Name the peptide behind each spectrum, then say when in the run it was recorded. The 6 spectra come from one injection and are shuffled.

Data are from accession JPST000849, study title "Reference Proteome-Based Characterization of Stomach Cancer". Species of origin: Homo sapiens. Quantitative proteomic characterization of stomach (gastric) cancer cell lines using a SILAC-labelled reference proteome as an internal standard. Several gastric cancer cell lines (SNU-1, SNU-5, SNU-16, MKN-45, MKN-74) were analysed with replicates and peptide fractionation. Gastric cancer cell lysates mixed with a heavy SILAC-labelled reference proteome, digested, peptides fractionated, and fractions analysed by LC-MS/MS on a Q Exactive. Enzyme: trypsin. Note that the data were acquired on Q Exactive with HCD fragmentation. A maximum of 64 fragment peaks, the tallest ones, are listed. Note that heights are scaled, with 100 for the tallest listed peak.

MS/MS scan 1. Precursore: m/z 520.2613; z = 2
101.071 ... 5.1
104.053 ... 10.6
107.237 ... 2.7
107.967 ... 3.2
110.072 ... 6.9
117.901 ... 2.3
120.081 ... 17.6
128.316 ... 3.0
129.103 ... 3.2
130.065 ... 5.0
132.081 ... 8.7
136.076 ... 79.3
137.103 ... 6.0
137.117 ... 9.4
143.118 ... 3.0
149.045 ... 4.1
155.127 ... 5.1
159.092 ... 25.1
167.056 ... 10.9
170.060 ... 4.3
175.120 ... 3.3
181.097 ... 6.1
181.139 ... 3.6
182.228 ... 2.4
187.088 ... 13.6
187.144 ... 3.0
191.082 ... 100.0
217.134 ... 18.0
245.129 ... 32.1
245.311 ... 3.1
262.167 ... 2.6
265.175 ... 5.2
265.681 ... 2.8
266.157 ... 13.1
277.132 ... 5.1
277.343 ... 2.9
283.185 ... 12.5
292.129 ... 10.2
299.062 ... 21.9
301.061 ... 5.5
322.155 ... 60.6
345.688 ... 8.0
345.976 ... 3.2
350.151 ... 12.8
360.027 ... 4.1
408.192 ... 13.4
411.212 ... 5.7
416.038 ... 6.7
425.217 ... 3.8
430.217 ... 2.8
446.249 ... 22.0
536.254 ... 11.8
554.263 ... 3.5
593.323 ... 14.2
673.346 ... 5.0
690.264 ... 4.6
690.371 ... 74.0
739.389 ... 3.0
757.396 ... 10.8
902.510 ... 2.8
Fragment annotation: y1+ 155.127, y2+ 283.185, y3+ 446.249, y4+ 593.323, y5+ 690.371, y5++ 345.688, b2+ 350.151, y1-H2O+ 137.117, y2-H2O+ 265.175, y2-NH3+ 266.157, y5-NH3+ 673.346, y6-NH3++ 430.217, a2+ 322.155, internal-PF-CO 217.134, internal-PF 245.129, internal-YQ 292.129, internal-PFY 408.192, internal-PFYQ 536.254, immonium Q 101.071, immonium F 120.081, immonium Y 136.076, immonium W 159.092
Proposed sequence: YWPFYQK[Label:13C(6)15N(2)] (confidence 99%)
RT: 79.9 min

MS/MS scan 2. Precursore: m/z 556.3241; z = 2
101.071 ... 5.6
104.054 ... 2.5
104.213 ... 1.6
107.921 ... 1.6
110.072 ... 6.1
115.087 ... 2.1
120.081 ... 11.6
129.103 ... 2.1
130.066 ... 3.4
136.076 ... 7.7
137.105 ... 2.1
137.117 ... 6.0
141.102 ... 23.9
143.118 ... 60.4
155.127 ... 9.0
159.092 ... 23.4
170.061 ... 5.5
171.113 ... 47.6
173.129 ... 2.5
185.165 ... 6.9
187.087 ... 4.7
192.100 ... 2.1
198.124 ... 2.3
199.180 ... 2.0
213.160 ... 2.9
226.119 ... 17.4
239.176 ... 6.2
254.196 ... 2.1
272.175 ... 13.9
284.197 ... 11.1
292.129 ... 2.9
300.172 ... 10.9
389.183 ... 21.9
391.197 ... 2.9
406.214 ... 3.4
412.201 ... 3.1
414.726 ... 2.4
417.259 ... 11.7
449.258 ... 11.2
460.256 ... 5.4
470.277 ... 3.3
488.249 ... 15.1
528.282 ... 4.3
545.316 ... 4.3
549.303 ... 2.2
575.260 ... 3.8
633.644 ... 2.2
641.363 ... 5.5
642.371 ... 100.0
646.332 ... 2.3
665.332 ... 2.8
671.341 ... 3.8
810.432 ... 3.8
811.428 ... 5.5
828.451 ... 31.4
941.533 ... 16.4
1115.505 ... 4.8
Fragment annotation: y1+ 155.127, y2+ 254.196, y3+ 417.259, y4+ 545.316, y5+ 642.371, y6+ 828.451, y6++ 414.726, y7+ 941.533, b2+ 171.113, b3+ 284.197, b4+ 470.277, y1-H2O+ 137.117, y6-NH3+ 811.428, y6-NH3++ 406.214, a2+ 143.118, internal-VI-CO 185.165, internal-PQ-CO 198.124, internal-VI 213.160, internal-PQ 226.119, internal-IW-CO 272.175, internal-QY 292.129, internal-IW 300.172, internal-PQY 389.183, internal-QYV 391.197, internal-WPQ 412.201, internal-PQYV 488.249, internal-WPQY 575.260, immonium Q 101.071, immonium Y 136.076, immonium W 159.092
Proposed sequence: AVIWPQYVK[Label:13C(6)15N(2)] (confidence 99%)
RT: 76.0 min

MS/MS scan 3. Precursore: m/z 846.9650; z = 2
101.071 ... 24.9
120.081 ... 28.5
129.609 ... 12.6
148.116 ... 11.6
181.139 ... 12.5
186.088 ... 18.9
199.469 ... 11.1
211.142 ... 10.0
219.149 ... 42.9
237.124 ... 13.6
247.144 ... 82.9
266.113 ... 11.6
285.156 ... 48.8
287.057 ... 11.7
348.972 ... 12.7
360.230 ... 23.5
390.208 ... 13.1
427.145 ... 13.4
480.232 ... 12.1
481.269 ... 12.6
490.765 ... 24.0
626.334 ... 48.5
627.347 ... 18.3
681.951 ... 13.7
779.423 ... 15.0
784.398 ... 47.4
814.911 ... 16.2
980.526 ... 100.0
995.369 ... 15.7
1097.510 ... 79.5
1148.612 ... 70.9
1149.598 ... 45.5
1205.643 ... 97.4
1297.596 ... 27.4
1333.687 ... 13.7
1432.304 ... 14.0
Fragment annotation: y1+ 181.139, y5+ 626.334, y7+ 784.398, y9+ 980.526, y9++ 490.765, y11+ 1148.612, y12+ 1205.643, y13+ 1333.687, b2+ 247.144, b3+ 360.230, a2+ 219.149, internal-QG 186.088, immonium Q 101.071, immonium F 120.081
Proposed sequence: VFLQGPAPVGTPSFNR[Label:13C(6)] (confidence 99%)
RT: 84.6 min

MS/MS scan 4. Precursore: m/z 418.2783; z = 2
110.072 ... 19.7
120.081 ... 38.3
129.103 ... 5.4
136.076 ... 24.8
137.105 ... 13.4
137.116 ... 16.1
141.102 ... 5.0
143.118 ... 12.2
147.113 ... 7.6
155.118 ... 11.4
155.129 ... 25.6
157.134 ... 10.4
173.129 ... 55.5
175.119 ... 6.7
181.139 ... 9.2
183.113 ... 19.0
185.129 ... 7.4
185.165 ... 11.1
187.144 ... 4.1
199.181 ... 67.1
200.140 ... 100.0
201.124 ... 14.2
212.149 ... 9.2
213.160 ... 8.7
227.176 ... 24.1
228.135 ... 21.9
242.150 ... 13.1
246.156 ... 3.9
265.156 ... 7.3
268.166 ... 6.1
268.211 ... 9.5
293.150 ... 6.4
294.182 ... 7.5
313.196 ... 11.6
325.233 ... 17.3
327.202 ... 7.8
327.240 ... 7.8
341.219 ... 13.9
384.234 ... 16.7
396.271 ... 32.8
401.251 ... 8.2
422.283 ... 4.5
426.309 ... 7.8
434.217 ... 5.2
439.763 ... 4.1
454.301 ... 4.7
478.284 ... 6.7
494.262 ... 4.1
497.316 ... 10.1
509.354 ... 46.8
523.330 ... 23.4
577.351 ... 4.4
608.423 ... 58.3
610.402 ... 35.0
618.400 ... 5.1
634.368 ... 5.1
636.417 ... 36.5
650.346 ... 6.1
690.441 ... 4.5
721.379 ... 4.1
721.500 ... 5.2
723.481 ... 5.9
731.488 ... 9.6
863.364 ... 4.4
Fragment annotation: y1+ 155.129, y2+ 268.211, y3+ 325.233, y4+ 396.271, y5+ 509.354, y6+ 608.423, y7+ 721.500, b2+ 228.135, b3+ 327.202, y1-H2O+ 137.116, b4-H2O+ 422.283, a2+ 200.140, internal-LAG 242.150, internal-VLAG 341.219
Proposed sequence: NLVLAGIK[Label:13C(6)15N(2)] (confidence 99%)
RT: 59.1 min

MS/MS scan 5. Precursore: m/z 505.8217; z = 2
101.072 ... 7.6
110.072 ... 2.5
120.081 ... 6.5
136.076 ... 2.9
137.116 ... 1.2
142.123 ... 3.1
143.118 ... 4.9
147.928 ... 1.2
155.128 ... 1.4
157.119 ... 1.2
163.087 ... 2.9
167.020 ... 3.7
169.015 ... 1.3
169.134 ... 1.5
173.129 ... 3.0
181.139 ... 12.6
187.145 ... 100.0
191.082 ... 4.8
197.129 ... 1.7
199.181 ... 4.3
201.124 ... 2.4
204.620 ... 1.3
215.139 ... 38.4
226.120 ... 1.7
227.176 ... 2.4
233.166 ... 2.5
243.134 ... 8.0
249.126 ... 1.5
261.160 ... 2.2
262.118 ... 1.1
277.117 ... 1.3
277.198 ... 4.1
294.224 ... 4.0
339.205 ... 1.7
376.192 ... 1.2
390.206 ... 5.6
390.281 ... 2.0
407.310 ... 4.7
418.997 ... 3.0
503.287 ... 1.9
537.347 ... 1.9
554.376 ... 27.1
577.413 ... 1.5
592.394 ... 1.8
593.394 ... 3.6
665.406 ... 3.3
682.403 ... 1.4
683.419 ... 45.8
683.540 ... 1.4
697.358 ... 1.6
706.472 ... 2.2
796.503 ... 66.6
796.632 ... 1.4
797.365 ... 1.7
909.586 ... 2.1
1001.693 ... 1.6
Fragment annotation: y1+ 181.139, y2+ 294.224, y3+ 407.310, y4+ 554.376, y5+ 683.419, y6+ 796.503, y7+ 909.586, b2+ 215.139, y2-NH3+ 277.198, y3-NH3+ 390.281, y4-NH3+ 537.347, y5-H2O+ 665.406, b2-H2O+ 197.129, a2+ 187.145, internal-LI-CO 199.181, internal-LI 227.176, internal-FL-CO 233.166, internal-IE 243.134, internal-EF-CO 249.126, internal-FL 261.160, internal-EF 277.117, internal-IEF 390.206, internal-LIEF 503.287, immonium F 120.081
Proposed sequence: TLIEFLLR[Label:13C(6)] (confidence 99%)
RT: 96.1 min

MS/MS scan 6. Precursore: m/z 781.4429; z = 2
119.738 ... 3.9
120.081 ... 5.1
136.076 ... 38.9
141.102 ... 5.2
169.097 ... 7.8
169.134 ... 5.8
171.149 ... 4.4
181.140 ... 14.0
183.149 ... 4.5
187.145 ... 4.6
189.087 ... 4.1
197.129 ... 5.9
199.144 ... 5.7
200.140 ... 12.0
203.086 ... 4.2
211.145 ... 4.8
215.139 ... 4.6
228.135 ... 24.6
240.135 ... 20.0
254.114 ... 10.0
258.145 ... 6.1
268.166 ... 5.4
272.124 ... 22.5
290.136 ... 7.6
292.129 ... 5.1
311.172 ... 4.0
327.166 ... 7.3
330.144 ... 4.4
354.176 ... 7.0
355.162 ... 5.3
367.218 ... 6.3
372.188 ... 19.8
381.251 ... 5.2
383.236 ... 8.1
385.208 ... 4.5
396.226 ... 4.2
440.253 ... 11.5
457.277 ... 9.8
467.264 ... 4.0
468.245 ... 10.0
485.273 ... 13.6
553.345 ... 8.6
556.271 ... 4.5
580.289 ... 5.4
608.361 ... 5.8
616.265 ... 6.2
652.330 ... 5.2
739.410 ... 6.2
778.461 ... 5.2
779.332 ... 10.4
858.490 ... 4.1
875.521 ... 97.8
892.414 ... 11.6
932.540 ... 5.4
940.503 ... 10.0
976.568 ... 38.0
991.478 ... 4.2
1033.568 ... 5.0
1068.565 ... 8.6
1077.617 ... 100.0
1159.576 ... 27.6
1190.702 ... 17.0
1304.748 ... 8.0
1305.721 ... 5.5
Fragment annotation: y1+ 181.140, y2+ 367.218, y4+ 608.361, y6+ 778.461, y7+ 875.521, y8+ 976.568, y9+ 1077.617, y10+ 1190.702, y11+ 1304.748, b3+ 258.145, b4+ 372.188, b5+ 485.273, y7-NH3+ 858.490, b3-H2O+ 240.135, b4-H2O+ 354.176, b4-NH3+ 355.162, b5-H2O+ 467.264, b5-NH3+ 468.245, a5+ 457.277, internal-IT-CO 187.145, internal-IT-H2O 197.129, internal-LN-CO 200.140, internal-IT 215.139, internal-LN 228.135, internal-PGL 268.166, internal-PGLQ 396.226
Proposed sequence: GSLNITTPGLQIWR[Label:13C(6)] (confidence 99%)
RT: 91.2 min